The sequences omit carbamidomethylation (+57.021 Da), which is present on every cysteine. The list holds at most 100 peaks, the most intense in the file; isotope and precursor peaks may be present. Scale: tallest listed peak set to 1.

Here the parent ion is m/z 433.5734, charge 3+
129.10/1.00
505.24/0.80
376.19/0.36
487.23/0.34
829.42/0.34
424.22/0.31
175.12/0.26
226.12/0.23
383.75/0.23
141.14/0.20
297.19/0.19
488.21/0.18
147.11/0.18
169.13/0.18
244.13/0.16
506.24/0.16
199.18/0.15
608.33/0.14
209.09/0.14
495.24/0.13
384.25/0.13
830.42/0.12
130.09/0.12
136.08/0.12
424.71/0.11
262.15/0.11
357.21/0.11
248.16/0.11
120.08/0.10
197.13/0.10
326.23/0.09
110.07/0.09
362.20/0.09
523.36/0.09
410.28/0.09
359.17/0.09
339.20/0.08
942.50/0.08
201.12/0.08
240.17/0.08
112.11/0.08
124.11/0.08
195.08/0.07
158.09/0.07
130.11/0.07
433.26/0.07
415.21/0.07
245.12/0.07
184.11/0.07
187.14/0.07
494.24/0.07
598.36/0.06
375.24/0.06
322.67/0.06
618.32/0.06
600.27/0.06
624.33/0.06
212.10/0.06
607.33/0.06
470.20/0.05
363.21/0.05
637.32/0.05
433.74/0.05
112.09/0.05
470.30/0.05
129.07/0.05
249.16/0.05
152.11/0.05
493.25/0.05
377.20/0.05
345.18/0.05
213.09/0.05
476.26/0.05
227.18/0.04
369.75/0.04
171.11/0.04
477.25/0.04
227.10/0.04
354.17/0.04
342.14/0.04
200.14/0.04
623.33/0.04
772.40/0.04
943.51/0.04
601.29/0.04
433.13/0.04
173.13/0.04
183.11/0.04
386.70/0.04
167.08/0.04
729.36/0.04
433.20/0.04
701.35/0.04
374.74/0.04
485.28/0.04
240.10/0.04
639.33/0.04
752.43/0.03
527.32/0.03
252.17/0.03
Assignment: DKILGAT(-h2o)IENSR (fairly high)
PTMs: dehydration on T7; Intensity explained: 40%; Bond coverage: 10 of 11; Measured neutral mass: 1297.698 Da; Residues whose order the peaks leave open: D1-K2
Matched peaks: imm R-NH3 (112.09) | y1-NH3 (158.09) | y1 (175.12) | internal GAT(-h2o) (212.10) | b2-H2O (226.12) | b2-NH3 (227.10) | b2 (244.13) | y2-NH3 (245.12) | y2 (262.15) | b3-H2O (339.20) | b3 (357.21) | y3-NH3 (359.17) | y3 (376.19) | y3 M+1 (377.20) | y7 2+ (386.70) | y8 2+ (415.21) | b4 (470.30) | y4-H2O (487.23) | y4-NH3 (488.21) | y4 (505.24) | y4 M+1 (506.24) | b5 (527.32) | b6 (598.36) | y5-NH3 (601.29) | y5 (618.32) | y6 (701.35) | y7 (772.40) | y8 (829.42) | y8 M+1 (830.42) | y9 (942.50) | y9 M+1 (943.51)

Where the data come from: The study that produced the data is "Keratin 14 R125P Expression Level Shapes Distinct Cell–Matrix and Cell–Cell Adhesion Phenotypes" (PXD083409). Origin (species): Homo sapiens. Conditions of this sample: material: integrin adhesion complexes from keratinocytes; time: 72 h culture; extract: DTBP-crosslinked integrin adhesion complex isolation, in-gel trypsin digestion. The protease used was trypsin. The mass spectrometer was Q Exactive HF.